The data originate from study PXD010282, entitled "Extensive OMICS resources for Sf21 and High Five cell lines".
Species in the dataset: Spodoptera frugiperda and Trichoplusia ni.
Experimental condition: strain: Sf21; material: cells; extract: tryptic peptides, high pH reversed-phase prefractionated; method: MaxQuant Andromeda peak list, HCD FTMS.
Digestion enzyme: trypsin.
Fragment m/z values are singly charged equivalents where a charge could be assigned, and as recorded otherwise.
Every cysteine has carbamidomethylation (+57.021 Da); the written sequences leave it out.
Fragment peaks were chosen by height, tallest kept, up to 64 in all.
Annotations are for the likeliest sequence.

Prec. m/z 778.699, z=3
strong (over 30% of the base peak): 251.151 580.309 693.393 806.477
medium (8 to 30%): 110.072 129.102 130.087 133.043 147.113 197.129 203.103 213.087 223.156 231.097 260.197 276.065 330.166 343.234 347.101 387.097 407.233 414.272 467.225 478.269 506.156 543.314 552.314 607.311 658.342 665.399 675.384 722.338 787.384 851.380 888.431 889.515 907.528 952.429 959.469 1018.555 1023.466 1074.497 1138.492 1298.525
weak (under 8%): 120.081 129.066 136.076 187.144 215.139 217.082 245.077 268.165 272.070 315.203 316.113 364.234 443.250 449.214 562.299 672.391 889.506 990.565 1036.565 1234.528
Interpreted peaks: y1 +K 147.113, y2 +L 260.197, y3 +M(+15.99) 407.233, y4 +A 478.269, y5 +E 607.311, y6 +D 722.338, y7 +E 851.380, y8 +T 952.429, y9 +A 1023.466, y10 +D 1138.492, y11 +C 1298.525, b2 +HL 251.151, b4 +SE 467.225, b5 +L 580.309, b6 +L 693.393, b7 +L 806.477, b8 +T 907.528, b9 +E 1036.565, y1-H2O 129.102, y1-NH3 130.087, y3-CH4SO 343.234, y4-CH4SO 414.272, y5-CH4SO 543.314, y6-CH4SO 658.342, y7-CH4SO 787.384, y8-CH4SO 888.431, y9-CH4SO 959.469, y10-CH4SO 1074.497, y11-CH4SO 1234.528, b4-H2O 449.214, b5-H2O 562.299, b6-H2O 675.384, b8-H2O 889.515, b9-H2O 1018.555, a2 223.156, a5 552.314, a6 665.399, int(LT-CO) 187.144, int(LT-H2O) 197.129, int(TE-CO) 203.103, int(TE-H2O) 213.087, int(LT) 215.139, int(SE) 217.082, int(TE) 231.097, int(ED) 245.077, int(CD) 276.065, int(DEA) 316.113, int(LSE) 330.166, int(CDA) 347.101, int(LSEL) 443.250, int(TECD) 506.156, H immonium 110.072, C(cam) immonium 133.043
Candidates, best first:
* HLSELLLTECDATEDEAM(+15.99)LK, probability 99%
PTMs: oxidation on M18; Matched intensity: 92%; Backbone bonds with an ion: 17 of 19; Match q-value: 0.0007; Order not fixed by the main ion series: H1-L2, S3-E4